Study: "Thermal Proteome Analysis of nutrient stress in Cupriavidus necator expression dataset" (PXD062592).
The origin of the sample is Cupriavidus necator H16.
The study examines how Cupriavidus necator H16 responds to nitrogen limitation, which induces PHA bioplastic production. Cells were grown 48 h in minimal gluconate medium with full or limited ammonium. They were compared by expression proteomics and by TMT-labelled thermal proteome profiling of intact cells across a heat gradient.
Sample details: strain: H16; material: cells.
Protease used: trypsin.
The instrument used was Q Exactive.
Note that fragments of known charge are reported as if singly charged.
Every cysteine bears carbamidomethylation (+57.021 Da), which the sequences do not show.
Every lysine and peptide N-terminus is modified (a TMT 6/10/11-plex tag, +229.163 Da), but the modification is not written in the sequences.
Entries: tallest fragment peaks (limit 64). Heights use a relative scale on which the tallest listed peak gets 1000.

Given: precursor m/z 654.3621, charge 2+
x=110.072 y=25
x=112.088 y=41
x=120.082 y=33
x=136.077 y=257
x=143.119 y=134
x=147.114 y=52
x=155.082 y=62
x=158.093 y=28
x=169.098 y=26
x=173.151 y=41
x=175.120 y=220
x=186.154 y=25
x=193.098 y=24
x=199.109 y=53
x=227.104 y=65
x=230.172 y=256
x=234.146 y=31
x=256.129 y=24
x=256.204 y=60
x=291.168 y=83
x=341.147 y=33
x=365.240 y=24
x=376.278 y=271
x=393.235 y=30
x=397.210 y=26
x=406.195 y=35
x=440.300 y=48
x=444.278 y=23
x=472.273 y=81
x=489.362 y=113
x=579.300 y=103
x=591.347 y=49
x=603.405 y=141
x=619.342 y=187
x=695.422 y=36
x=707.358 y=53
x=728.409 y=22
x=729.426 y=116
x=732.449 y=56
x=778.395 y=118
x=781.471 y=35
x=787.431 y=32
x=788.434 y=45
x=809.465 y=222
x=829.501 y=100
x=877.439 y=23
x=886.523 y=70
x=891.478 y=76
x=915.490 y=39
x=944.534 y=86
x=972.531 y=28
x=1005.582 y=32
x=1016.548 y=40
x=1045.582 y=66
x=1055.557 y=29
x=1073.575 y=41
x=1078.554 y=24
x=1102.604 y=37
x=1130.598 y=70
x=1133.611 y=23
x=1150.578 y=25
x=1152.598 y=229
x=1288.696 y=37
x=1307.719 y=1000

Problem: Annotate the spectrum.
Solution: p (1307.719) | imm. Y (136.077) | whole tag (230.172) | y1 (175.120) | b5 (778.395) | y6 (729.426) | b3 (579.300) | b6 (891.478) | b4 (707.358) | imm. R-NH3 (112.088) | y8 (915.490) | b1 (393.235) | y1-NH3 (158.093) | a1 (365.240) | b8 (1133.611)

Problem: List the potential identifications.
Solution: YADQALLER (confidence 99%)

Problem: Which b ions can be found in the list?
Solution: b1, b3, b4, b5, b6 and b8.

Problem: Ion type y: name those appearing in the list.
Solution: y1, y6 and y8.

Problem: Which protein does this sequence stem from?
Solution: Glutamate dehydrogenase (gdhA2, Q0JZU7), residues 44 to 52.

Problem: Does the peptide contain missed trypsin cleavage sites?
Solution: None were missed.